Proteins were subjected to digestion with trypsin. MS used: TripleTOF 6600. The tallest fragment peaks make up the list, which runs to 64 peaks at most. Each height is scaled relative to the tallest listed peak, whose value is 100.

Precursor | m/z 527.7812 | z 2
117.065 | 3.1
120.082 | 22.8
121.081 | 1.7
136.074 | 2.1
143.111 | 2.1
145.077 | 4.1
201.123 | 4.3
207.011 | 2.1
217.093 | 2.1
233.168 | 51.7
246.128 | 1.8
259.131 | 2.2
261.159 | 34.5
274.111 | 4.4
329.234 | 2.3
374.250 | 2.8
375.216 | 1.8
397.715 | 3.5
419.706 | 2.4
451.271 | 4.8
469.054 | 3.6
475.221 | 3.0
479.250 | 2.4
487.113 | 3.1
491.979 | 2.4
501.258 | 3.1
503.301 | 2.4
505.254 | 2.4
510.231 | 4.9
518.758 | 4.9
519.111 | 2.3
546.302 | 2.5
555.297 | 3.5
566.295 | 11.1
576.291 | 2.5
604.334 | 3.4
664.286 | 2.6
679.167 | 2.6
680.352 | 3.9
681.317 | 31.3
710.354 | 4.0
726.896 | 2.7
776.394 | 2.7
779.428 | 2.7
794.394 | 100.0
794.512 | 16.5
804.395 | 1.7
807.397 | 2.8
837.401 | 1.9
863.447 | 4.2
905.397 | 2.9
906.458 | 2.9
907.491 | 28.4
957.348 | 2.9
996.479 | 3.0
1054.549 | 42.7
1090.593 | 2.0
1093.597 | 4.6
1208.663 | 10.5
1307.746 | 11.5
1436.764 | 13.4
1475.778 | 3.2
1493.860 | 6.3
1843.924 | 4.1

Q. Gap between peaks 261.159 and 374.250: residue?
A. Gap 113.091: leucine or isoleucine (L/I), residue mass 113.084.

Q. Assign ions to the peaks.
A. y3 +IYR 451.271, y4 +D 566.295, y5 +D 681.317, y6 +L 794.394, y7 +L 907.491, b2 +FL 261.159, b3 +L 374.250, y5-NH3 664.286, y6-H2O 776.394, a2 233.168, imm F 120.082, imm Y 136.074

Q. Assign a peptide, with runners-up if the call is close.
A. FLLDDIYR - firm

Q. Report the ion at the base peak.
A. The ion y6 accounts for m/z 794.394: the last 6 residues (LDDIYR), charge 1+.